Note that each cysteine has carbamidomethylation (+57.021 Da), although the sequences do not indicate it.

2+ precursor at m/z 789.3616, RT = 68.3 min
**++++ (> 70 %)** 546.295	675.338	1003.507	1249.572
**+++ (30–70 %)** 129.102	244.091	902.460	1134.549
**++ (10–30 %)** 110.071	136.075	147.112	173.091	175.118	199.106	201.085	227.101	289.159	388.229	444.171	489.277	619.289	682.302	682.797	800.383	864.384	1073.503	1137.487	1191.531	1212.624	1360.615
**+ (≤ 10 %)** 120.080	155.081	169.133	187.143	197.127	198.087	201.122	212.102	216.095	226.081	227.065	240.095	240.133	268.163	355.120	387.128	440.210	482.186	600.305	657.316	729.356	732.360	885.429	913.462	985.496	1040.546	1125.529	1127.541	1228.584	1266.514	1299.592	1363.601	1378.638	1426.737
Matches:
1) AEQDMTNLEGTVNR (99%)
Monoisotopic mass: 1576.7151 Da | Precursor mass error: -4.1 ppm | Matched intensity: 56% | Bonds covered: 11 of 13 | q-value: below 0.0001 | Organism: Mytilus edulis | Order taken from the database: A1-E2, N7-L8
Marked peaks:
y1+	175.118
y2+	289.159
y3+	388.229
y4+	489.277
y5+	546.295
y6+	675.338
y8+	902.460
y9+	1003.507
y10+	1134.549
y11+	1249.572
b2+	201.085
b4+	444.171
y6-H2O+	657.316
y8-NH3+	885.429
y9-H2O+	985.496
y12-NH3+	1360.615
a2+	173.091
internal TN-H2O	198.087
internal TV	201.122
internal TN	216.095
internal QD	244.091

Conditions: Species sampled: Mytilus edulis. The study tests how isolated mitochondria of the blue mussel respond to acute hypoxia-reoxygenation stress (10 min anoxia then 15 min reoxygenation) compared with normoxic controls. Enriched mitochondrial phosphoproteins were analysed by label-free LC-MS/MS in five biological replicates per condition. Recorded for this sample: material: digestive gland mitochondria; extract: phosphoprotein enrichment; treatment: normoxic control. The proteins were cleaved with trypsin. Acquired on Q Exactive.